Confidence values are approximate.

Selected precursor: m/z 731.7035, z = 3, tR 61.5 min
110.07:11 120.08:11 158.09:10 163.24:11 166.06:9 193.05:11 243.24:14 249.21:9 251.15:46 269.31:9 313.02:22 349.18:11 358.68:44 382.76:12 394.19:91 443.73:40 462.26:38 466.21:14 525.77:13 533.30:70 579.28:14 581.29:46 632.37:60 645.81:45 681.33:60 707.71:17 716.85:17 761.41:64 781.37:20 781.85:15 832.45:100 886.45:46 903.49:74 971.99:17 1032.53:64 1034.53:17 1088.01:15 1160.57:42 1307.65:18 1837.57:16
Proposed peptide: LHDNVHAVFQEAAEVALSSR (almost certain, 99%)
Modified residues: none
Theoretical neutral mass: 2192.0974 Da
Error: -4.0 ppm
Precursor neutral mass: 2192.089 Da
Annotated peaks:
y8	832.45
b7^2+	394.19
y9	903.49
y5	533.30
y7	761.41
y10	1032.53
b12^2+	681.33
y6	632.37
b8	886.45
b10^2+	581.29
b2	251.15
b11^2+	645.81
b6^2+	358.68
b8^2+	443.73
y4	462.26
b14^2+	781.37
y12	1307.65
y18^2+	971.99
b13^2+	716.85
b5	579.28
y3	349.18
imm F	120.08
imm H	110.07
y1-17	158.09

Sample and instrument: Organism: Homo sapiens. Cleavage enzyme: trypsin. Dissociation method: HCD.